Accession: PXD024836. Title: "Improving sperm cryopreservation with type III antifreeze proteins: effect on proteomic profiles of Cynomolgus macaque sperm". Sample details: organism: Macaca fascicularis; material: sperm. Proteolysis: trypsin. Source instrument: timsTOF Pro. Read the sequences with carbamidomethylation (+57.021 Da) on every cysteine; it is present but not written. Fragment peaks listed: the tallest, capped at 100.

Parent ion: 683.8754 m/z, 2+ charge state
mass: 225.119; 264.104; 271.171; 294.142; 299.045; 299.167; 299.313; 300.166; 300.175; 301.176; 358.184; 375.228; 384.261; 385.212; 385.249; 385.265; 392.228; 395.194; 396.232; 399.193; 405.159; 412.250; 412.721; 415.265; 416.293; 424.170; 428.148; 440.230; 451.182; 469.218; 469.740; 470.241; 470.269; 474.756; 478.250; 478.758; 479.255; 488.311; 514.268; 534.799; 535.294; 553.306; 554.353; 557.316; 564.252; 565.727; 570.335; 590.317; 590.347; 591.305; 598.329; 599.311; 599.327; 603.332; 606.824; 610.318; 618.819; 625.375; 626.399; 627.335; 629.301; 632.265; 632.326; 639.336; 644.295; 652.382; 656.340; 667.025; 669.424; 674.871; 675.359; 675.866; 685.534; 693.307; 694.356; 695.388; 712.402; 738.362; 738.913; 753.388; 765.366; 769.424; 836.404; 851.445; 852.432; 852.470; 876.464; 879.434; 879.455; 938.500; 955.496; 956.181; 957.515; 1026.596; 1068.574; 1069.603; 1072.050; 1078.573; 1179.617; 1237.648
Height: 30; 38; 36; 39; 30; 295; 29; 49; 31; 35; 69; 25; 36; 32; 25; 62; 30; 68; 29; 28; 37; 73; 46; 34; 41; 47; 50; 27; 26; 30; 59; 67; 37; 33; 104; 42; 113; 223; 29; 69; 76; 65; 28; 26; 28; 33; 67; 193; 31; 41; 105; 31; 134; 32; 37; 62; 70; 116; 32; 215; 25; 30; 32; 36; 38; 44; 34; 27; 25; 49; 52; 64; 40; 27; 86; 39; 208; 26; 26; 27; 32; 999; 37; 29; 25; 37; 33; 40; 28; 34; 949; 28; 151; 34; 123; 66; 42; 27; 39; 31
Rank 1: LGQLWGSHLLSR (confidence 0.99)
Formula: C62H99N19O16; Calculated mass: 1365.7517 Da; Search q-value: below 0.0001; Order not fixed by the main ion series: G2-Q3, S11-R12
Identified fragments:
y7: 769.42
y8: 955.50
b3: 299.17
y4: 488.31
y11²⁺: 627.34
y6: 712.40
y10-NH3²⁺: 590.32
y9: 1068.57
y5: 625.38
b5: 598.33
y8²⁺: 478.25
b4: 412.25
y11-NH3²⁺: 618.82
y9²⁺: 534.80
y8-NH3²⁺ isotope: 470.24
a5: 570.34
b10²⁺: 553.31
precursor-NH3²⁺ isotope: 675.87
y8-NH3²⁺: 469.74
precursor-NH3²⁺: 675.36
int. LW: 300.17
precursor-H2O²⁺: 674.87
y6-NH3: 695.39
y10-NH3: 1179.62
a3: 271.17
y8-NH3: 938.50
y7²⁺: 385.21
a8: 851.45
b8: 879.46
b8²⁺: 440.23
y3: 375.23